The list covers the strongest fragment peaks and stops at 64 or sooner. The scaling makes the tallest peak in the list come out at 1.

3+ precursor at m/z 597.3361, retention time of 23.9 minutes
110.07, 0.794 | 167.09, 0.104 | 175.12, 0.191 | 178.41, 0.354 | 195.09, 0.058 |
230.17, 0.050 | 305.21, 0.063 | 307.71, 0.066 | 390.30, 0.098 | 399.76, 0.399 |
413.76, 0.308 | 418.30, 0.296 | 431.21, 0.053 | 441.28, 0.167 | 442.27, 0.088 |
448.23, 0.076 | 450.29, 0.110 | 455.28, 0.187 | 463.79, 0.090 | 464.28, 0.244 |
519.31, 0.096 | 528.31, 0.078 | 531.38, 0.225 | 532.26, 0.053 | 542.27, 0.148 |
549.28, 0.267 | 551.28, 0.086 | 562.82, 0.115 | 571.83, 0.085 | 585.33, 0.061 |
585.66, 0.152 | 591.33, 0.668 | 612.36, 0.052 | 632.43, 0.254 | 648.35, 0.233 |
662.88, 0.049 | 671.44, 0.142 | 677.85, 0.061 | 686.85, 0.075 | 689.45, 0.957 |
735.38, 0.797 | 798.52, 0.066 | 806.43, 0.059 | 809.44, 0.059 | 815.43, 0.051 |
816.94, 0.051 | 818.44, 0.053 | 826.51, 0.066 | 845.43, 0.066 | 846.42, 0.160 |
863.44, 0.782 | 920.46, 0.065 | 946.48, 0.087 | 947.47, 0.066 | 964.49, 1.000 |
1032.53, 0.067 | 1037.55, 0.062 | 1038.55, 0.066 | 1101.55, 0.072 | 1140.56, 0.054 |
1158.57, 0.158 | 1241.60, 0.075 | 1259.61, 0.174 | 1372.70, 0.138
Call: [+304.2071]-ILTGHTQSVTC[+57.0215]LR [secure]
PTMs: a TMTpro tag on the N-terminus and carbamidomethylation on C11
Molecular formula: C70[13C]7H133N21[15N]2O23S
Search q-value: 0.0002
Species: Homo sapiens
Observed mass: 1788.986 Da
Order not fixed by the main ion series: C11-L12
Peak assignments:
Imm-H: 110.07
internal GH-CO: 167.09
y1: 175.12
internal GH: 195.09
intact tag: 305.21
a1: 390.30
b5 2+: 413.76
b1: 418.30
y3-NH3: 431.21
y3: 448.23
b6-H2O 2+: 455.28
b6 2+: 464.28
b7-H2O 2+: 519.31
b7 2+: 528.31
b2: 531.38
y4-NH3: 532.26
y9-H2O 2+: 542.27
y4: 549.28
y9 2+: 551.28
b8-H2O 2+: 562.82
b8 2+: 571.83
p-H2O 3+: 591.33
b9-H2O 2+: 612.36
b3: 632.43
y5: 648.35
b10-H2O 2+: 662.88
b4-H2O: 671.44
y12-H2O 2+: 677.85
y12 2+: 686.85
b4: 689.45
y6: 735.38
a5: 798.52
b5: 826.51
y7-H2O: 845.43
y7-NH3: 846.42
y7: 863.44
y8-H2O: 946.48
y8-NH3: 947.47
y8: 964.49
y9: 1101.55
y10-H2O: 1140.56
y10: 1158.57
y11-H2O: 1241.60
y11: 1259.61
y12: 1372.70

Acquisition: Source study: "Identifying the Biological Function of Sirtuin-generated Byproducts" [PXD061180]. Organism of origin: Homo sapiens. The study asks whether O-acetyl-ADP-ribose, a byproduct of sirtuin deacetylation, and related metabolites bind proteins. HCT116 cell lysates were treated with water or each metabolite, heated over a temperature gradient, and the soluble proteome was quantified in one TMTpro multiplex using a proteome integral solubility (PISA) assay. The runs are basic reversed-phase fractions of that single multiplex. Experimental condition: strain: HCT116; material: cell lysate; extract: soluble fraction after 48-58 °C heat gradient; multiplexed treatments: water control, O-acetyl-ADP-ribose, ADP-ribose, nicotinamide, NAD, AMP (1 mM each). Enzymatic digestion was performed using trypsin. MS2 spectra: HCD, acquired on Orbitrap Fusion Lumos.